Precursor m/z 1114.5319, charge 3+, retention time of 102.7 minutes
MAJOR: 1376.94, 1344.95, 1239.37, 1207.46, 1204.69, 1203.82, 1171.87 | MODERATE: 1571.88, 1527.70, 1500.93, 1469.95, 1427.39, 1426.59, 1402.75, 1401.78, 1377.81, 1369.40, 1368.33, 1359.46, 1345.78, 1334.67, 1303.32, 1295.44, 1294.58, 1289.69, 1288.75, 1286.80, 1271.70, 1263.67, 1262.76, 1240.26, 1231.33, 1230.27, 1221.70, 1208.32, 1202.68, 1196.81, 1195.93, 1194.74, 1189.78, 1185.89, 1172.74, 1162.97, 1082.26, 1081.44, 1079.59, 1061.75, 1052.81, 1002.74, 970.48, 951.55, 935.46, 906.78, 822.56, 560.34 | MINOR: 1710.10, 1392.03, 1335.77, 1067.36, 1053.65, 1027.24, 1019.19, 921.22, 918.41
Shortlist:
1. GMVDSVFQAPM[Oxidation]GTGTHHAVLSSYEYVSQGLR selected as M+1 (moderate, 65%)
2. GMVDSVFQ[Deamidated]APM[Oxidation]GTGTHHAVLSSYEYVSQGLR (very weak, 10%)
Deamidation and a 13C precursor both add about 1 Da.
Observed mass: 3340.574 Da (M+1 peak)
Fragment ions (first sequence):
y5: 560.34
y7: 822.56
b18(2+): 921.22
b9: 935.46
y8: 951.55
b19(2+): 970.48
y18(2+): 1002.74
b20(2+): 1027.24
y20(2+): 1081.44
y22-H2O(2+): 1194.74
b23(2+): 1195.93
y22(2+): 1203.82
y23-H2O(2+): 1230.27
y23(2+): 1239.37
y11-NH3: 1271.70
y11: 1288.75
y11 isotope: 1289.69
y24-NH3(2+) or y24-H2O(2+): 1294.58
y24(2+): 1303.32
y25(2+): 1376.94
y12: 1401.78
y12 isotope: 1402.75
y26(2+): 1426.59
y27(2+): 1469.95
y13: 1500.93
y14: 1571.88

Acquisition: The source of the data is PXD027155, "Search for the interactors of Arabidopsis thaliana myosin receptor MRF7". The sample was prepared from Arabidopsis thaliana. Conditions of this sample: strain: Col-0; material: whole seedlings; genotype: overexpression of GFP-ΔMRF7 (lacking DUF593); treatment: GFP-Trap pull-down; time: 2 weeks; medium: half-strength MS agar; extract: GFP-Trap co-immunoprecipitate, in-gel trypsin digest. The proteins had been digested by trypsin. Instrument used: LTQ Orbitrap Velos. Fragmentation used: CID. Fragments were measured at unit resolution, so match them within 0.5 m/z.